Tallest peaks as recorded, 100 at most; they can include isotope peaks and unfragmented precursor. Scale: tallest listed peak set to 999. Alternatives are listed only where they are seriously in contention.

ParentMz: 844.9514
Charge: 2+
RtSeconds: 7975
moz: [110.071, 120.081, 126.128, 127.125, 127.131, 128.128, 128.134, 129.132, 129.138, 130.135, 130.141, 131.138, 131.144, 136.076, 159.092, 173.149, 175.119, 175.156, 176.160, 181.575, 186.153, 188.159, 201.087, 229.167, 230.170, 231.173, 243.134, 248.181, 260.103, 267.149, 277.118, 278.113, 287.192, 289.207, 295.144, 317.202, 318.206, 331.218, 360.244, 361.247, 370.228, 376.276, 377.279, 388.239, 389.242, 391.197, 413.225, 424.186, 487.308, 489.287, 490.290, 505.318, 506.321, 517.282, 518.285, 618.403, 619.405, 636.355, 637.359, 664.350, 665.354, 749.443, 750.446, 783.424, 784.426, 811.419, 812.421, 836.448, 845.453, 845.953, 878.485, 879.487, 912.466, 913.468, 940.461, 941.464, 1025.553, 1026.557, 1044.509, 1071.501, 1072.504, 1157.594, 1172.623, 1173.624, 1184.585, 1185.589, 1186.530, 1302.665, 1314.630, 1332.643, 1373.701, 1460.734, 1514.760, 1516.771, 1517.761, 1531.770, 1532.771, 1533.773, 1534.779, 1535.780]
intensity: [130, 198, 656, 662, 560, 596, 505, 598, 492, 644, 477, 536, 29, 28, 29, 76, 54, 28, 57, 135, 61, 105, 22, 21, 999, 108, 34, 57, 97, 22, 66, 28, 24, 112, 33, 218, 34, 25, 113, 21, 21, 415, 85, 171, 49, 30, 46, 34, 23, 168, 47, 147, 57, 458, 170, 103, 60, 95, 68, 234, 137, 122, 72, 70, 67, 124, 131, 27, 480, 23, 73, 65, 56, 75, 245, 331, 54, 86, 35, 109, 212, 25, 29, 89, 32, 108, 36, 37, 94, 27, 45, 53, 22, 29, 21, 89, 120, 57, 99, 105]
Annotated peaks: 376.276 (y1), 505.318 (y2), 618.403 (y3), 749.443 (y4), 878.485 (y5), 1025.553 (y6), 1172.623 (y7), 317.202 (b1), 388.239 (b2), 517.282 (b3), 664.350 (b4), 811.419 (b5), 940.461 (b6), 1071.501 (b7), 1184.585 (b8), 487.308 (y2-H2O), 370.228 (b2-H2O), 289.207 (a1), 360.244 (a2), 489.287 (a3), 636.355 (a4), 783.424 (a5), 912.466 (a6), 201.087 (internal AE), 243.134 (internal LE), 267.149 (internal FF-CO), 277.118 (internal EF), 295.144 (internal FF), 424.186 (internal EFF), 120.081 (imm. F), 230.170 (intact tag), 126.128 (reporter), 127.125 (reporter), 127.131 (reporter), 128.128 (reporter), 128.134 (reporter), 129.132 (reporter), 129.138 (reporter), 130.135 (reporter), 130.141 (reporter), 131.138 (reporter), 131.144 (reporter), 231.173 (intact tag iso1), 318.206 (b1 iso1), 361.247 (a2 iso1), 377.279 (y1 iso1), 389.242 (b2 iso1), 490.290 (a3 iso1), 506.321 (y2 iso1), 518.285 (b3 iso1), 619.405 (y3 iso1), 637.359 (a4 iso1), 665.354 (b4 iso1), 750.446 (y4 iso1), 784.426 (a5 iso1), 879.487 (y5 iso1)
Rank 1: [TMT6plex]-SAEFFEMLEK[TMT6plex]
P(correct): 99%
Modified residues: a TMT 6/10/11-plex tag on the N-terminus and a TMT 6/10/11-plex tag on K10; Precursor mass error: -0.9 ppm; Matched intensity: 77%; Species: Mus musculus; Neutral mass: 1687.888 Da

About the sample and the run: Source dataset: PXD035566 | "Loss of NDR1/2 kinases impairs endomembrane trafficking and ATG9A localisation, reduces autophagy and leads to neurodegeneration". Sample: Mus musculus. enzyme=trypsin. Measured on Orbitrap Eclipse (HCD).